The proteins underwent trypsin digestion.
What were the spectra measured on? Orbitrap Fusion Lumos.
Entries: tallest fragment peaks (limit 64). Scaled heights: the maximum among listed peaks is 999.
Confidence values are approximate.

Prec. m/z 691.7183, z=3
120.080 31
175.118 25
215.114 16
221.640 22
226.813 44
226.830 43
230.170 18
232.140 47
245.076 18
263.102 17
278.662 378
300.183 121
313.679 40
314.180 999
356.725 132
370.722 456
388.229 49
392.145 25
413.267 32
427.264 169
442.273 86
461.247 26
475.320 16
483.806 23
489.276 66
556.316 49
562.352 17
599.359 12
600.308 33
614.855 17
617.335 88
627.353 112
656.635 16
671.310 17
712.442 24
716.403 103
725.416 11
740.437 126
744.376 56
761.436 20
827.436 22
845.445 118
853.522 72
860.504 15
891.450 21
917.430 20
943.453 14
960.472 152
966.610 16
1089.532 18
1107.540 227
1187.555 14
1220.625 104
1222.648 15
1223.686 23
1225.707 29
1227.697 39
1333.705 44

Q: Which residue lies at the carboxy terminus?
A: R = arginine.

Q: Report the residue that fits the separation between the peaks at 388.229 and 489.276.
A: Spacing 101.047 -> threonine (T), residue mass 101.048.

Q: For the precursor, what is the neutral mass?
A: 2072.133 Da [(m/z − 1.00728) × 3].

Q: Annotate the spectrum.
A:
| m/z | ion |
|---|---|
| 175.118 | y1+ +R |
| 232.140 | y2+ +G |
| 388.229 | y4+ +GV |
| 489.276 | y5+ +T |
| 617.335 | y6+ +Q |
| 716.403 | y7+ +V |
| 845.445 | y8+ +E |
| 960.472 | y9+ +D |
| 1107.540 | y10+ +F |
| 1220.625 | y11+ +I |
| 1333.705 | y12+ +L |
| 442.273 | b1+ +(tmtpro)-H |
| 221.640 | b1++ |
| 556.316 | b2+ +N |
| 278.662 | b2++ |
| 627.353 | b3+ +A |
| 314.180 | b3++ |
| 740.437 | b4+ +L |
| 370.722 | b4++ |
| 853.522 | b5+ +L |
| 427.264 | b5++ |
| 966.610 | b6+ +I |
| 483.806 | b6++ |
| 614.855 | b8++ +FD |
| 215.114 | y2-NH3+ |
| 600.308 | y6-NH3+ |
| 827.436 | y8-H2O+ |
| 943.453 | y9-NH3+ |
| 1089.532 | y10-H2O+ |
| 599.359 | a3+ |
| 712.442 | a4+ |
| 245.076 | int DE |
| 263.102 | int FD |
| 392.145 | int FDE |
| 120.080 | imm(F) |

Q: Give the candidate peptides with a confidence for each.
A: {"(tmtpro)-HNALLIFDEVQTGVGR": 0.99}

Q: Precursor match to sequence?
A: The mass error is -0.4 ppm, as the calculated m/z is 691.7186.

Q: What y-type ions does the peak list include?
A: y1, y2, y4, y5, y6, y7, y8, y9, y10, y11 and y12.

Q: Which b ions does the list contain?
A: b1, b2, b3, b4, b5, b6 and b8.

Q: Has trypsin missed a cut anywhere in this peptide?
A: No site was missed.